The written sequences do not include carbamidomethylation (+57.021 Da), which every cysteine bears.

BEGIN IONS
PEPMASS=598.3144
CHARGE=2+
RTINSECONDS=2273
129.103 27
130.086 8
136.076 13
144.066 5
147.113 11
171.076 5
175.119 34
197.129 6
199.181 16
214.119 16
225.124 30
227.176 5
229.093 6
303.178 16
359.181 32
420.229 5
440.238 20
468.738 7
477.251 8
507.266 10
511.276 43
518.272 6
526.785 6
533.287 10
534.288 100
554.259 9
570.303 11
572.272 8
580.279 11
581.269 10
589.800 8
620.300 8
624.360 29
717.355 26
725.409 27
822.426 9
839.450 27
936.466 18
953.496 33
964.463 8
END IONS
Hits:
1. (ac)-TVNNTIAHQR | very strong, 99%
Precursor mass error: +3.1 ppm; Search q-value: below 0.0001; From protein: Enhancer of yellow 2 transcription factor (e(y)2, A0A8R2LUC8); Position in protein: 2-11; Organism: Bombyx mori
Peaks accounted for: 175.12: y(1), 303.18: y(2), 440.24: y(3), 511.28: y(4), 624.36: y(5), 725.41: y(6), 839.45: y(7), 420.23: y(7)++, 953.50: y(8), 477.25: y(8)++, 526.79: y(9)++, 144.07: b(1), 572.27: b(5), 822.43: y(7)-NH3, 936.47: y(8)-NH3, 468.74: y(8)-NH3++, 518.27: y(9)-NH3++, 225.12: b(2)-H2O, 554.26: b(5)-H2O, 589.80: precursor-NH3++, 214.12: internal-VN, 229.09: internal-NN

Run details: Sample species: Bombyx mori. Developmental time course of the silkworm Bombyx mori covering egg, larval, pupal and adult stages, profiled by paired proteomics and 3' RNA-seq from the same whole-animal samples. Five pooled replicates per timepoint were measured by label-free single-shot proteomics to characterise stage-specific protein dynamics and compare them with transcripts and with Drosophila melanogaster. Sample details: material: whole animal; time: pupa, day 3 post-pupation; stage: pupa. Proteins were subjected to digestion with trypsin. Fragmentation: HCD; instrument: Orbitrap Exploris 480.